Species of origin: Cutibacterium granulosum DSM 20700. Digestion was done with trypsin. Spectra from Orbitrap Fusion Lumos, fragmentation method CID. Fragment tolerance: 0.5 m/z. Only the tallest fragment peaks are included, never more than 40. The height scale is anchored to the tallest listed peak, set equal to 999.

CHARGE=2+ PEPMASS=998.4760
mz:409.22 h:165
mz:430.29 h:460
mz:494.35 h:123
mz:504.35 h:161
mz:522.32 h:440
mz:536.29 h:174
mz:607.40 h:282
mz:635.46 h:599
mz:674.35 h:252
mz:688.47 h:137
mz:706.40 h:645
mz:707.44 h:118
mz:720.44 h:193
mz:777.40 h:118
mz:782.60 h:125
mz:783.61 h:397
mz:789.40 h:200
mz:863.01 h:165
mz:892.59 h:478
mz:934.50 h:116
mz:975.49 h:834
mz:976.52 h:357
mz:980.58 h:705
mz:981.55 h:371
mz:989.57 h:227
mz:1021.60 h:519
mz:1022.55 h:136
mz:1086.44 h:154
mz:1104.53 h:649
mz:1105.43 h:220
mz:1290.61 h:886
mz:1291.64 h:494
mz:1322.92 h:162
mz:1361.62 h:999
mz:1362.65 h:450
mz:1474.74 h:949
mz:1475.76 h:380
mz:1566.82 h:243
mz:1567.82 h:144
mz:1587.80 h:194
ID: VATHILAWEGEDEDGTPR (0.99)
PTMs: none; Calculated mass: 1994.9334 Da; Error: +2.0 ppm; Matched intensity: 84%; Species: Cutibacterium granulosum; Neutral mass: 1994.937 Da
Matched peaks: 409.22: b4, 430.29: y4, 494.35: a5, 504.35: b5-H2O, 522.32: b5, 607.40: a6, 635.46: b6, 674.35: y6, 688.47: b7-H2O, 706.40: b7, 707.44: b7 iso1, 789.40: y7, 863.01: y15++ or b16++, 892.59: b8, 975.49: y9, 976.52: y9 iso1, 989.57: parent-H2O++, 1021.60: b9, 1022.55: b9 iso1, 1086.44: y10-H2O, 1104.53: y10, 1105.43: y10 iso1, 1290.61: y11, 1291.64: y11 iso1, 1361.62: y12, 1362.65: y12 iso1, 1474.74: y13, 1475.76: y13 iso1, 1566.82: b14, 1567.82: b14 iso1, 1587.80: y14